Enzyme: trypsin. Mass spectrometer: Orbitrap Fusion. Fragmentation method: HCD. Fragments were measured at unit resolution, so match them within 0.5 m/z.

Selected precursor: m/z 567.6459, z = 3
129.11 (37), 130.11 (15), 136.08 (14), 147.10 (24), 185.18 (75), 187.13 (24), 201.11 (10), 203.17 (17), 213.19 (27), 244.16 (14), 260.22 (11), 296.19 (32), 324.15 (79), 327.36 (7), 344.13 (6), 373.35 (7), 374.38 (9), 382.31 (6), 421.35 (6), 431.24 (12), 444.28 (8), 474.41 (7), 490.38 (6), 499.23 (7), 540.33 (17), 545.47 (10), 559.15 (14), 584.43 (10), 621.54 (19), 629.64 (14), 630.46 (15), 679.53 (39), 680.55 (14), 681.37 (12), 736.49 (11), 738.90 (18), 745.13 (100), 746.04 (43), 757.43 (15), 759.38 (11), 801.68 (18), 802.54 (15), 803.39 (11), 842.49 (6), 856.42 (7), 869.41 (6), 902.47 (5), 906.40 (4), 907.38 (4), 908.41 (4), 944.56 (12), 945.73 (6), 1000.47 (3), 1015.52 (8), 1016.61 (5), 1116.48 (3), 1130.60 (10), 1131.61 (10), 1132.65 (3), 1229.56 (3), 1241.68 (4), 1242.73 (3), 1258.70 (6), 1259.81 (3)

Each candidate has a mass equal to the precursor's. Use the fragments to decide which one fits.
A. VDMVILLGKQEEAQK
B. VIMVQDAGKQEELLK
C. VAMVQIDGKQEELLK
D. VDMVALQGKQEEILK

B - VIMVQDAGKQEELLK. Ion matches (b and y): 2 for A, 18 for B, 10 for C and 11 for D.

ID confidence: 0.99
Matched peaks:
mz,ion
147.10,y1
260.22,y2
373.35,y3
187.13,y3(2+)
759.38,y6
444.28,y7(2+)
944.56,y8
1015.52,y9
1130.60,y10
1258.70,y11
679.53,y12(2+)
745.13,y13(2+)
801.68,y14(2+)
213.19,b2
344.13,b3
757.43,b7
129.11,y1-H2O
1241.68,y11-NH3
185.18,a2
945.73,y8+i
1016.61,y9+i
1131.61,y10+i
1242.73,y11-NH3+i
1259.81,y11+i